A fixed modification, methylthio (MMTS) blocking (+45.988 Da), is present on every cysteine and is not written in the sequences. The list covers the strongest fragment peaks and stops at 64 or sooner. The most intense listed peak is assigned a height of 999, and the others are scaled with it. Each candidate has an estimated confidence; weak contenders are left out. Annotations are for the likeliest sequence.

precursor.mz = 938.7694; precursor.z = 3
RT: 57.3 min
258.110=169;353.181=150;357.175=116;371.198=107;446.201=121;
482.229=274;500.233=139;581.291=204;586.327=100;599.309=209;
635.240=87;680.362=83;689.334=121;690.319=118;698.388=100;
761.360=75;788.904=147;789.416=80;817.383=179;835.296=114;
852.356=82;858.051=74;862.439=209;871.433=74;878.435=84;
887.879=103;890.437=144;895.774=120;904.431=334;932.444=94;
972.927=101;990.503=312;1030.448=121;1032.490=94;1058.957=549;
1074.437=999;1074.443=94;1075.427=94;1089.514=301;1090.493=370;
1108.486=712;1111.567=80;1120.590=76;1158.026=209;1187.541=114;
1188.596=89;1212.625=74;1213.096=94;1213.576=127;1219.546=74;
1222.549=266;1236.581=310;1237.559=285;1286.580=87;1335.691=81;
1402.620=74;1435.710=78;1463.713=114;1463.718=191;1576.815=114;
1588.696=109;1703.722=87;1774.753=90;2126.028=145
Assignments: 635.240 y(5) | 835.296 y(7) | 1074.437 y(10) | 1187.541 y(11) | 1402.620 y(13) | 1588.696 y(14) | 1703.722 y(15) | 852.356 y(15)++ | 1774.753 y(16) | 887.879 y(16)++ | 972.927 y(18)++ | 1030.448 y(19)++ | 1058.957 y(20)++ | 1108.486 y(21)++ | 1158.026 y(22)++ | 1222.549 y(23)++ | 1286.580 y(24)++ | 858.051 y(24)+++ | 371.198 b(3) | 500.233 b(4) | 599.309 b(5) | 698.388 b(6) | 1111.567 b(11) | 1213.576 y(23)-H2O++ | 353.181 b(3)-H2O | 482.229 b(4)-H2O | 581.291 b(5)-H2O | 680.362 b(6)-H2O | 258.110 int(QE) | 357.175 int(QEV) | 1075.427 y(10) iso1
Possible sequences: {"ELQEVVGDAVADWSQLPAAAEHCDSK": 0.90}
PTMs: only the fixed ones; Elemental formula: C119H184N32O43S2; Bond coverage: 15 of 25; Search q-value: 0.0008; Protein: Uncharacterized protein (Tb11.02.4390, Q385B5); Organism: Trypanosoma brucei; Neutral mass: 2813.286 Da

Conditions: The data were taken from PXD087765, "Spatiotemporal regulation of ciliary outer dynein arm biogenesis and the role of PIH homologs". Organism: Trypanosoma brucei. Conditions of this sample: genotype: PIH1D1 RNAi knockdown. The protease used was trypsin. Recorded on TripleTOF 5600.